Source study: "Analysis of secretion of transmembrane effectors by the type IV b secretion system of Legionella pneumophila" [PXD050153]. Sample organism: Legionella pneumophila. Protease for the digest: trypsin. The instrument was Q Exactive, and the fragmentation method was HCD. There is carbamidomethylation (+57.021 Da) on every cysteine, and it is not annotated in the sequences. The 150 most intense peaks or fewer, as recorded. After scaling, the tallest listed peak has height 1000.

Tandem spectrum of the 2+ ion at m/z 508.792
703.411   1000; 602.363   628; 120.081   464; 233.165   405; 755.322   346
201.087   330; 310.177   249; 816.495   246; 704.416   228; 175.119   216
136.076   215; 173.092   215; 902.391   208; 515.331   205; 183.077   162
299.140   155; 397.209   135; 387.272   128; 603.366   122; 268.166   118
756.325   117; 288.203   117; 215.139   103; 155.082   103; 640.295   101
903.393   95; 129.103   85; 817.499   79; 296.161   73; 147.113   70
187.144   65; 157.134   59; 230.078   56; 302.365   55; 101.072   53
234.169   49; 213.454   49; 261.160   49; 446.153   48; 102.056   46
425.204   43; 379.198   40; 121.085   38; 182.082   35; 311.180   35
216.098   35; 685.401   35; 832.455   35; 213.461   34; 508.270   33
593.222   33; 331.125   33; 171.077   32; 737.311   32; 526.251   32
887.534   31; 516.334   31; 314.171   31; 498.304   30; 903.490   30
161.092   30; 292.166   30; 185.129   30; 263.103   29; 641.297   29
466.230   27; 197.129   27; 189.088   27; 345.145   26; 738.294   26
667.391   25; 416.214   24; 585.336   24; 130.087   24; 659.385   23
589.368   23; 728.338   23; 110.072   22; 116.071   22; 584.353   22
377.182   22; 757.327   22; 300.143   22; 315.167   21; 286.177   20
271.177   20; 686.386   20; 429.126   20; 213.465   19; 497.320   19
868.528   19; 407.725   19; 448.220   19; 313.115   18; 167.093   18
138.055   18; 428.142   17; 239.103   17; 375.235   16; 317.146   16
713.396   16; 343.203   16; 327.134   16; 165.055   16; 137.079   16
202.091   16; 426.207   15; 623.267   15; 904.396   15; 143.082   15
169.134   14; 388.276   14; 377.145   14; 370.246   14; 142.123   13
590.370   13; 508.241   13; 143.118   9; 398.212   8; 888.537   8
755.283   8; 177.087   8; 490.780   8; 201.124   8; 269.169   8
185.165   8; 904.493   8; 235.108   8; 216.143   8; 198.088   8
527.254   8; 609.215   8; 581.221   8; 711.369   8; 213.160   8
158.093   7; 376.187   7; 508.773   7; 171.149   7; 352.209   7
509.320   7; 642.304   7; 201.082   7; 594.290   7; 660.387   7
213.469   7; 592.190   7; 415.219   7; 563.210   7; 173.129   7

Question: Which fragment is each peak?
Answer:
| m/z | ion |
|---|---|
| 175.119 | y(1)+ +R |
| 288.203 | y(2)+ +I |
| 387.272 | y(3)+ +V |
| 515.331 | y(4)+ +Q |
| 602.363 | y(5)+ +S |
| 703.411 | y(6)+ +T |
| 352.209 | y(6)++ |
| 816.495 | y(7)+ +I |
| 887.534 | y(8)+ +A |
| 201.087 | b(2)+ +EA |
| 314.171 | b(3)+ +I |
| 415.219 | b(4)+ +T |
| 158.093 | y(1)-NH3+ |
| 271.177 | y(2)-NH3+ |
| 370.246 | y(3)-NH3+ |
| 497.320 | y(4)-H2O+ |
| 498.304 | y(4)-NH3+ |
| 584.353 | y(5)-H2O+ |
| 585.336 | y(5)-NH3+ |
| 685.401 | y(6)-H2O+ |
| 686.386 | y(6)-NH3+ |
| 343.203 | y(6)-H2O++ |
| 183.077 | b(2)-H2O+ |
| 296.161 | b(3)-H2O+ |
| 397.209 | b(4)-H2O+ |
| 711.369 | b(7)-H2O+ |
| 102.056 | a(1)+ |
| 173.092 | a(2)+ |
| 286.177 | a(3)+ |
| 157.134 | internal-AI-CO |
| 161.092 | internal-TS-CO |
| 171.077 | internal-TS-H2O |
| 185.129 | internal-AI |
| 185.165 | internal-VI-CO |
| 187.144 | internal-IT-CO |
| 189.088 | internal-TS |
| 197.129 | internal-IT-H2O |
| 198.088 | internal-SQ-H2O |
| 213.160 | internal-VI |
| 215.139 | internal-IT |
| 216.098 | internal-SQ |
| 315.167 | internal-SQV |
| 317.146 | internal-TSQ |
| 416.214 | internal-TSQV |
| 101.072 | imm(Q) |
| 202.091 | b(2)+ 13C |
| 216.143 | internal-IT 13C |
| 388.276 | y(3)+ 13C |
| 398.212 | b(4)-H2O+ 13C |
| 516.334 | y(4)+ 13C |
| 603.366 | y(5)+ 13C |
| 704.416 | y(6)+ 13C |
| 817.499 | y(7)+ 13C |
| 888.537 | y(8)+ 13C |

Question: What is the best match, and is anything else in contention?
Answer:
#1 EAITSQVIR	99%